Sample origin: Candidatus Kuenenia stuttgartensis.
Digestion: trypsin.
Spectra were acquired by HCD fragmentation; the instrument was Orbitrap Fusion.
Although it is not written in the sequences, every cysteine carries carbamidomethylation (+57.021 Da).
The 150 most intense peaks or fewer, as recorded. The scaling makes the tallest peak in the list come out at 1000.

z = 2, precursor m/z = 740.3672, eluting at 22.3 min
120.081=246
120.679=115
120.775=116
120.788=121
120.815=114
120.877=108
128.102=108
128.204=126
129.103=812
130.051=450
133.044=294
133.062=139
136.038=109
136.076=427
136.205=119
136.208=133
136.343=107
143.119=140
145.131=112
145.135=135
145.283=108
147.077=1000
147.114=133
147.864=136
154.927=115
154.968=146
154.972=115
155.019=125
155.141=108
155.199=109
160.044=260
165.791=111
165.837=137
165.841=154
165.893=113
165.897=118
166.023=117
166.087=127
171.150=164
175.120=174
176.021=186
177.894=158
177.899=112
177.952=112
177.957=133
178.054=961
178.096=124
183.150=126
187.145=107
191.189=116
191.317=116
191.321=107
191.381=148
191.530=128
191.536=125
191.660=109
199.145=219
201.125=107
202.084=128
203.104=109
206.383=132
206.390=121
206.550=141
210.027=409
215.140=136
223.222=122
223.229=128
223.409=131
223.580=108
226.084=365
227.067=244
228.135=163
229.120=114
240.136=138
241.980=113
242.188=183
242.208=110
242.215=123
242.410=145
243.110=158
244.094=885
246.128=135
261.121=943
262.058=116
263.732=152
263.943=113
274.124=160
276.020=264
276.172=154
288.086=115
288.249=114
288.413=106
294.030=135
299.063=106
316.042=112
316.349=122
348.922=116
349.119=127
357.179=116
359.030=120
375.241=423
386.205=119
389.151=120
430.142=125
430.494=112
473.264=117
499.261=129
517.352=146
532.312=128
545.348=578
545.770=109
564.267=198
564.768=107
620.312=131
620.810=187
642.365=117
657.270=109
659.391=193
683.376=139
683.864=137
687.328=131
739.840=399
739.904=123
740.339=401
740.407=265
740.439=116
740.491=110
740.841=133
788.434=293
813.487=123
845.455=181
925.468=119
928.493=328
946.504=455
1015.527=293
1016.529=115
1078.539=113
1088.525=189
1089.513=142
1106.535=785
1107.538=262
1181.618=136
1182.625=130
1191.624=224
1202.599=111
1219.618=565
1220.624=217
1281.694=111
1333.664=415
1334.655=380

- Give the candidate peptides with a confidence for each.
  KFVGLNEGTCLNQ, 0.99

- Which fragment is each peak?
  147.077 y1
261.121 y2
244.094 y2-NH3
1106.535 b10
545.348 b5
1219.618 b11
946.504 b9
130.051 y1-NH3
375.241 b3
1333.664 b12
1334.655 b12 13C
928.493 b9-H2O
133.044 immonium C(cam)
788.434 b7
1107.538 b10 13C
120.081 immonium F
1191.624 a11
1220.624 b11 13C
659.391 b6
1088.525 b10-H2O
845.455 b8
243.110 y2-H2O
276.172 b2
517.352 a5
1089.513 b10-NH3
386.205 b7-NH3++
642.365 b6-NH3
357.179 y3-NH3
1078.539 a10
1202.599 b11-NH3

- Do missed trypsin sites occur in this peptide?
  Count: 1. Location: after K1.

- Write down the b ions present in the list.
  b2, b3, b5, b6, b7, b8, b9, b10, b11 and b12.

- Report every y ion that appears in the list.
  y1 and y2.

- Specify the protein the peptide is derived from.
  DNA-directed RNA polymerase subunit beta (rpoB, Q1Q128, Kuenenia stuttgartiensis), residues 676 to 688.